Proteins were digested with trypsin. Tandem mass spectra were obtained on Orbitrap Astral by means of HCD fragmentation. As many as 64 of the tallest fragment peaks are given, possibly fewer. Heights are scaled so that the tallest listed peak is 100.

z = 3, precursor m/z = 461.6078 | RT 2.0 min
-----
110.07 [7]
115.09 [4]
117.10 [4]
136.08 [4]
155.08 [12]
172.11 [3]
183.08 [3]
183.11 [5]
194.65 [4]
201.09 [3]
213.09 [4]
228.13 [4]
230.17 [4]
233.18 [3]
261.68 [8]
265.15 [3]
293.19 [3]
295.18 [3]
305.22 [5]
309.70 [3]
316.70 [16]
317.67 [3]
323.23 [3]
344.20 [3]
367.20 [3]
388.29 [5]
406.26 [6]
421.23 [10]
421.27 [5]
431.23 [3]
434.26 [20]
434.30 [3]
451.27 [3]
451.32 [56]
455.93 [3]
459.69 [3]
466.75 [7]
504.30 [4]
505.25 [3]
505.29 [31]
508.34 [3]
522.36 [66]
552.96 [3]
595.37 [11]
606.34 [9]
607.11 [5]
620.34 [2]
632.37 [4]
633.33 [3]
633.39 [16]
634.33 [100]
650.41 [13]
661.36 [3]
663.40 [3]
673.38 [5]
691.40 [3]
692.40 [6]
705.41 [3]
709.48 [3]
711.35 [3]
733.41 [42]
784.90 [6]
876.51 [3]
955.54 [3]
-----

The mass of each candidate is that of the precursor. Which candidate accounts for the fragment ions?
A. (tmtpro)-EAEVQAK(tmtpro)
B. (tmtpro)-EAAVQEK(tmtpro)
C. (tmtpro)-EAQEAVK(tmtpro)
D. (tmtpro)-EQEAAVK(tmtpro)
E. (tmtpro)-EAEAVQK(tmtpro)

Option: A; peptide: (tmtpro)-EAEVQAK(tmtpro).

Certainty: 0.99
What each peak is:
451.32 y1
522.36 y2
261.68 y2^2
650.41 y3
434.26 b1
505.29 b2
634.33 b3
733.41 b4
434.30 y1-NH3
633.39 y3-NH3
406.26 a1
606.34 a3
705.41 a4
455.93 p-NH3^3
183.08 internal-AE-H2O
201.09 internal-AE
228.13 internal-VQ